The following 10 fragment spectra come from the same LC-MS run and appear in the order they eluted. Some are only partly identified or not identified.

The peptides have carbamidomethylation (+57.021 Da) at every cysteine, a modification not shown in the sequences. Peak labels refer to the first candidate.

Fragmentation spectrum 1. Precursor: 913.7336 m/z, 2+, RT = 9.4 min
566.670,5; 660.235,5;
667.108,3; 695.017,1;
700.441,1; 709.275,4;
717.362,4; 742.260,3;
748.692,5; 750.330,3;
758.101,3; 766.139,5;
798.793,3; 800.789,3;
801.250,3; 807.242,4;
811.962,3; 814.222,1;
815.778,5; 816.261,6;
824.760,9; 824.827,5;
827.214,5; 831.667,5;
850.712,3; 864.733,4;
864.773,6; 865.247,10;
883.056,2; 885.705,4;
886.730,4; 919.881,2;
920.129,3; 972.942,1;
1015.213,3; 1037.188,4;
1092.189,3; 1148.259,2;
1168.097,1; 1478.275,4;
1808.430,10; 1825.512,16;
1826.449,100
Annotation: no assignments
Leading candidate: unassigned

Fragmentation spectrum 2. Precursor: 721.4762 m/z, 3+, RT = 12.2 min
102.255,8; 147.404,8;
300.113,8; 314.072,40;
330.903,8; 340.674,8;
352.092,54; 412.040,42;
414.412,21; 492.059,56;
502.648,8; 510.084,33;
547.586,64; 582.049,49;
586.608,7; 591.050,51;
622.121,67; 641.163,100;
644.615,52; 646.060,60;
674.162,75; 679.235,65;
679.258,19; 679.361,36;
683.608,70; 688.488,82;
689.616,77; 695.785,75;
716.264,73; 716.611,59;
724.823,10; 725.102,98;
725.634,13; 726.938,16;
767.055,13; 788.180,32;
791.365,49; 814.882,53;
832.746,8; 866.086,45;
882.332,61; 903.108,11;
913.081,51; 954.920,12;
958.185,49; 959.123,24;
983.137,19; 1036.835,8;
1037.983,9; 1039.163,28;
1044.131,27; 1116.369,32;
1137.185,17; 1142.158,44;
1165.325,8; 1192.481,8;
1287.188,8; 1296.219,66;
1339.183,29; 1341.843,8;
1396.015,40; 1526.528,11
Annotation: no assignments
Leading candidate: no reliable match

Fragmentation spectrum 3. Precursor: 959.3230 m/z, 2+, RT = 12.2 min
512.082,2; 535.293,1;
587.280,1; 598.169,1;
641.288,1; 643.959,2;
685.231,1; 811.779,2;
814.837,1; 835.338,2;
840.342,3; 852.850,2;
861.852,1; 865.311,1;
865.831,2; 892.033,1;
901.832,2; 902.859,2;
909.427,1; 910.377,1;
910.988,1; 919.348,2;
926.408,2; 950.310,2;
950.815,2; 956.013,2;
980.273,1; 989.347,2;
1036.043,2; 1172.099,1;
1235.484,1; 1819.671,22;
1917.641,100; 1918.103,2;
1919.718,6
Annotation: no assignments
Leading candidate: no peptide assigned

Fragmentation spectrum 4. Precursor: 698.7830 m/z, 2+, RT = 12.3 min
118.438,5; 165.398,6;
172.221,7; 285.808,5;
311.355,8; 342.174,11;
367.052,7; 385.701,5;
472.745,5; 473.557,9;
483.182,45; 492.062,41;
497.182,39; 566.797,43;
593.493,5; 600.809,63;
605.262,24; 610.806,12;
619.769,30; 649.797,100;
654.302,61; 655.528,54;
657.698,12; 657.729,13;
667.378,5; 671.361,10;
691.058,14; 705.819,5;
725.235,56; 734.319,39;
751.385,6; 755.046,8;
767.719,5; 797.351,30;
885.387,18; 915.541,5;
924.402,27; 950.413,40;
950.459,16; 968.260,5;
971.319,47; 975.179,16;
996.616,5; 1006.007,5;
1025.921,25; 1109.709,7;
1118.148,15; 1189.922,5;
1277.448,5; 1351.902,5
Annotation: no assignments
Leading candidate: none found

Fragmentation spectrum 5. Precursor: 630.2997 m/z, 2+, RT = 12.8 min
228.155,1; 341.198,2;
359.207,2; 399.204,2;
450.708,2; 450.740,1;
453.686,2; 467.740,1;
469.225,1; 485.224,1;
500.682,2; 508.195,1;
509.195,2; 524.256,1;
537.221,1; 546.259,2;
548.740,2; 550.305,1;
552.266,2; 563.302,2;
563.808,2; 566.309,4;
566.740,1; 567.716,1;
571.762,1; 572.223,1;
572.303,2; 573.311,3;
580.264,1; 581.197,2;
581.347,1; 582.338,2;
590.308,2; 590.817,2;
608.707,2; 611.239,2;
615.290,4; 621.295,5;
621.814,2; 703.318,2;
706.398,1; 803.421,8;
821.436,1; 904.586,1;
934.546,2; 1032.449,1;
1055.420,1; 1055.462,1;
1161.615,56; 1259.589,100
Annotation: no assignments
Leading candidate: no peptide assigned

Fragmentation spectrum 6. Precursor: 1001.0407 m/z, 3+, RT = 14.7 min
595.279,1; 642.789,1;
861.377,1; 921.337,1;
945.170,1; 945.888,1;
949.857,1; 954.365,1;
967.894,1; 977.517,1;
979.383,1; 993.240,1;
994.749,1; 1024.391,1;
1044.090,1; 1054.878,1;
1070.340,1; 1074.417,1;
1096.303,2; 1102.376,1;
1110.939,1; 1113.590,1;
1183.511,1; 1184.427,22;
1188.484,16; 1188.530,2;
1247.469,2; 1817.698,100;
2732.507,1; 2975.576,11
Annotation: no assignments
Leading candidate: no peptide assigned

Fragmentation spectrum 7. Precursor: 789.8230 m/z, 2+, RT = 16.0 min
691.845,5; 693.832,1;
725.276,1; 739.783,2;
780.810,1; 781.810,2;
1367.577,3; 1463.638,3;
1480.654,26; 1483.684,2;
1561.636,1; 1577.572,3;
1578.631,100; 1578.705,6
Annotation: no assignments
Leading candidate: unassigned

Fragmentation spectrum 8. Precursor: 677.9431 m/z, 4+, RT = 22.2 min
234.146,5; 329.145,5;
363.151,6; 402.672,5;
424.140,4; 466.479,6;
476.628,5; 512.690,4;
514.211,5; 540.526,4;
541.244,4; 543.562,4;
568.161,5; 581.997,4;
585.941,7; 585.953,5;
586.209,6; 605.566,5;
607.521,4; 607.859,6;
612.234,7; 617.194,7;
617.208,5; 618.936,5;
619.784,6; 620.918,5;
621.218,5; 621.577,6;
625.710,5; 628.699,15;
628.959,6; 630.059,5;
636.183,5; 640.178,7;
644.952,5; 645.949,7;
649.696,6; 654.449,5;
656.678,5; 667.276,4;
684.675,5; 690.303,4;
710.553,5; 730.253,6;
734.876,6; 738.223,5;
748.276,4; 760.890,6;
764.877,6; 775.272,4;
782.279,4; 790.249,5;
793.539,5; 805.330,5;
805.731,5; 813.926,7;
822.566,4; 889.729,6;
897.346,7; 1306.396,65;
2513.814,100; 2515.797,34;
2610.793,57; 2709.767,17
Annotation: no assignments
Leading candidate: not identified

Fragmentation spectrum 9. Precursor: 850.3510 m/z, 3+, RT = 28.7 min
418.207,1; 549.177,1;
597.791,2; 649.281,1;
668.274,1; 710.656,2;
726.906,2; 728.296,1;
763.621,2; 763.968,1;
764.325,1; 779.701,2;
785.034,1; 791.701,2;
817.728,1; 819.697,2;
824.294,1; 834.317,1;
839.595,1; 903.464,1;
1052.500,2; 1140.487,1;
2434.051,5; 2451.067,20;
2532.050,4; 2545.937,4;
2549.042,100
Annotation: no assignments
Leading candidate: none found

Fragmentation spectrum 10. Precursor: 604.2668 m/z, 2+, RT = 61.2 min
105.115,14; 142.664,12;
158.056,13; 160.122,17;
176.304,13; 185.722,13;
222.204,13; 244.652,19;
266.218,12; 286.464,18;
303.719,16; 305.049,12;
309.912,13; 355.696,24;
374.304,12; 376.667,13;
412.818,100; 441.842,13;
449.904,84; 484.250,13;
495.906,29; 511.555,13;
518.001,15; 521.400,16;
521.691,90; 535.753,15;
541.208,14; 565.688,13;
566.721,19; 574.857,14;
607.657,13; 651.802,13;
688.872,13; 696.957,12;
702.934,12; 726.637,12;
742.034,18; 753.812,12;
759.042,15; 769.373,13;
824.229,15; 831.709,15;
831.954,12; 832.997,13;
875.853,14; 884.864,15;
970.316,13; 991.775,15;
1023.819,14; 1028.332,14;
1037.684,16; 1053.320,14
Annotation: no assignments
Leading candidate: no confident match

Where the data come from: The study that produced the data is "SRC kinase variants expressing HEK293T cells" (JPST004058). The sample derives from Homo sapiens. Digested with trypsin.